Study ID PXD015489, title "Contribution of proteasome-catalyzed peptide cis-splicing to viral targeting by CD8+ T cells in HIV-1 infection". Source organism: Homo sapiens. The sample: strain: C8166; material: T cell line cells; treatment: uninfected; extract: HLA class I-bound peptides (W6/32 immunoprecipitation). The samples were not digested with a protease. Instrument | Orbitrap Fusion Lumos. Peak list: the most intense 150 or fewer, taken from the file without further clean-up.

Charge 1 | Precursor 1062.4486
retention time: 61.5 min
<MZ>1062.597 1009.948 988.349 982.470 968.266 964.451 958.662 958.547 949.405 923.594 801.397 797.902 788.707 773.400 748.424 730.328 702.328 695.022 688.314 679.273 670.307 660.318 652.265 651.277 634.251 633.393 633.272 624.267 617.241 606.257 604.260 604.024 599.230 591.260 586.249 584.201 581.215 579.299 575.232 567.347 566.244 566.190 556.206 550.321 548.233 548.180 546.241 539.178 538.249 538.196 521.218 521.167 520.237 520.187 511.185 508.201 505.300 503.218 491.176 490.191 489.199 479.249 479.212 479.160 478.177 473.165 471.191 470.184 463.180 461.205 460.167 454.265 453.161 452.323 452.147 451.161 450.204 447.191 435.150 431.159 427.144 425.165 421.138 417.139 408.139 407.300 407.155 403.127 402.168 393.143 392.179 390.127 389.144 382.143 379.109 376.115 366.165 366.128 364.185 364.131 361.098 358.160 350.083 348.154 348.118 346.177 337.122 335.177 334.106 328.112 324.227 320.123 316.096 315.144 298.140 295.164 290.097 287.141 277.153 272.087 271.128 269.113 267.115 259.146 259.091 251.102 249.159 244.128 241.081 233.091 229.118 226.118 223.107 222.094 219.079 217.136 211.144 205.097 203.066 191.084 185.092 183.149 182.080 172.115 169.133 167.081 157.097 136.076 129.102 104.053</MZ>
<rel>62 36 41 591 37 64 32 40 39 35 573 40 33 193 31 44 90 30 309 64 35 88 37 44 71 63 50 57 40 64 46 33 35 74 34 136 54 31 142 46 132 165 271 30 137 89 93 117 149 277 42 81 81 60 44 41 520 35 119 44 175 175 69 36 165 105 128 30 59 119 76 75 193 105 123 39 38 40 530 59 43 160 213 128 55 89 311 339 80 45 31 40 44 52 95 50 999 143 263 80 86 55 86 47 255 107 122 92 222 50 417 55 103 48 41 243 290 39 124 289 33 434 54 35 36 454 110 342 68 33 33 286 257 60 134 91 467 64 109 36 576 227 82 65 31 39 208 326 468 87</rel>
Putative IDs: {"MSDSYLPSY": "99%"}
PTMs: none | Elemental formula: C47H67N9O17S | Bond coverage: 7 of 8 | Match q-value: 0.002 | From protein: YTH domain-containing family protein 2 (YTHDF2, Q9Y5A9) | Residues: 51-59 | Protein's organism: Homo sapiens | Observed mass: 1061.441 Da | Order taken from the database: M1-S2
Labelled peaks: 104.053 = M immonium, 136.076 = Y immonium, 182.080 = y1+, 191.084 = a2+, 219.079 = b2+, 251.102 = y2-H2O+, 269.113 = y2+, 334.106 = b3+, 348.154 = y3-H2O+, 366.165 = y3+, 393.143 = a4+, 403.127 = b4-H2O+, 421.138 = b4+, 479.249 = y4+, 556.206 = a5+, 566.190 = b5-H2O+, 584.201 = b5+, 679.273 = b6-H2O+